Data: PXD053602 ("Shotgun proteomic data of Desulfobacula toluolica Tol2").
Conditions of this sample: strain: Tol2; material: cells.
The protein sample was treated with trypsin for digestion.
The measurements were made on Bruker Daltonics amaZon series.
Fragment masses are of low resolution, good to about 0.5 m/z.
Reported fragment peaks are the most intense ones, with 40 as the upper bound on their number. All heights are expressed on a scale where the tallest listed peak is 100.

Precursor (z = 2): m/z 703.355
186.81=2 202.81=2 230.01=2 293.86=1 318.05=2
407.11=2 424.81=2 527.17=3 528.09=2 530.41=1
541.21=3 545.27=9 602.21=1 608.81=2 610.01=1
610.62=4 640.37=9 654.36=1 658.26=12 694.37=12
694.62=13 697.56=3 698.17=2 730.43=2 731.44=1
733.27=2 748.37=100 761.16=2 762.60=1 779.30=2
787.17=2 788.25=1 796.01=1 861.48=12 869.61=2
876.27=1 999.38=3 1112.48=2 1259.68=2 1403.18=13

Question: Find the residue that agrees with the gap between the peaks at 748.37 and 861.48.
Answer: Spacing 113.11 -> leucine or isoleucine (L/I), residue mass 113.08.

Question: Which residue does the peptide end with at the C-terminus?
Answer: K (lysine).

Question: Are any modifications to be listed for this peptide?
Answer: Negative.

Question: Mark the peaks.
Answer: 748.37 is y6, 861.48 is y7, 610.62 is y10 2+, 545.27 is b5, 658.26 is b6, 999.38 is b9, 1112.48 is b10, 1259.68 is b11, 527.17 is b5-H2O, 640.37 is b6-H2O, 694.62 is precursor-H2O 2+

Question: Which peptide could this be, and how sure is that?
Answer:
1. VSETQLPDEIFK: high

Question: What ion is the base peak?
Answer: At m/z 748.37: y6, corresponding to the last 6 residues (PDEIFK), charge 1+.

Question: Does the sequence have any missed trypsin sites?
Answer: The peptide contains none.

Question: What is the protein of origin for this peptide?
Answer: Large ribosomal subunit protein uL4 (rplD, K0NBF3), residues 14 to 25.

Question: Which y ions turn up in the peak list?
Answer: y6, y7 and y10.